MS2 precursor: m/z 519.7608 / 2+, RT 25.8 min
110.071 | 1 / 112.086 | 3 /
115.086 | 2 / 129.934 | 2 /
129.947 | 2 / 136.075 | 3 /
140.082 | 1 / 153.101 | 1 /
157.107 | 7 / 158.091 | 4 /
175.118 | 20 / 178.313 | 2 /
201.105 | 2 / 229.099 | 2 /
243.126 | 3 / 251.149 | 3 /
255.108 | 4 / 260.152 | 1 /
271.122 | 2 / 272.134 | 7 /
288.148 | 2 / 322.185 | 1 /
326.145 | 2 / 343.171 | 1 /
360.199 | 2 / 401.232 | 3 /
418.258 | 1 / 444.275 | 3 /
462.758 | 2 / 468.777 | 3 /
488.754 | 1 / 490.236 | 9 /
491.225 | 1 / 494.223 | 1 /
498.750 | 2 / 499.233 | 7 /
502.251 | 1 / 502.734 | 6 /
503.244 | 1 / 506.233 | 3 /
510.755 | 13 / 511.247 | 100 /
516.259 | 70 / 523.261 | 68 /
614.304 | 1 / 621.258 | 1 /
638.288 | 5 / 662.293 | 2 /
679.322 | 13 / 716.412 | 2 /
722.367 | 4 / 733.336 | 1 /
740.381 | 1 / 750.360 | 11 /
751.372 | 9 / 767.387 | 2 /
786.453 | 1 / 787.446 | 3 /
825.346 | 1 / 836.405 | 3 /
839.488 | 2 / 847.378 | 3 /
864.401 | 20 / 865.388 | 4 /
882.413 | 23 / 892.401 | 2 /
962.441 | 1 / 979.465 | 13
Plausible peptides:
- RMLDYANR, probability 0.99
PTMs: none; Formula: C43H71N15O13S; Calculated mass: 1037.5076 Da; Intensity explained: 82%; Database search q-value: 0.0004; Protein: Eukaryotic translation initiation factor 3 subunit C (NIP1, A0A511KBN6); Location: 704-711; Species: Rhodotorula toruloides
Peak labels:
m/z 175.118: y1
m/z 360.199: y3
m/z 523.261: y4
m/z 638.288: y5
m/z 751.372: y6
m/z 882.413: y7
m/z 288.148: b2
m/z 401.232: b3
m/z 516.259: b4
m/z 679.322: b5
m/z 750.360: b6
m/z 864.401: b7
m/z 157.107: y1-H2O
m/z 158.091: y1-NH3
m/z 272.134: y2-NH3
m/z 343.171: y3-NH3
m/z 506.233: y4-NH3
m/z 621.258: y5-NH3
m/z 865.388: y7-NH3
m/z 271.122: b2-NH3
m/z 499.233: b4-NH3
m/z 662.293: b5-NH3
m/z 733.336: b6-NH3
m/z 847.378: b7-NH3
m/z 260.152: a2
m/z 722.367: a6
m/z 836.405: a7
m/z 510.755: prec-H2O++
m/z 511.247: prec-NH3++
m/z 112.086: imm(R-NH3)
m/z 136.075: imm(Y)

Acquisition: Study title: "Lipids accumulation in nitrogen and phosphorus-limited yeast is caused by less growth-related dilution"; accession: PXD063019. The study's record names Yarrowia lipolytica and Rhodotorula toruloides. Sample conditions: strain: IFO0880; material: cells; method: label-free data-dependent acquisition, Orbitrap Fusion Lumos. The digesting enzyme was trypsin. Fragmentation type: HCD.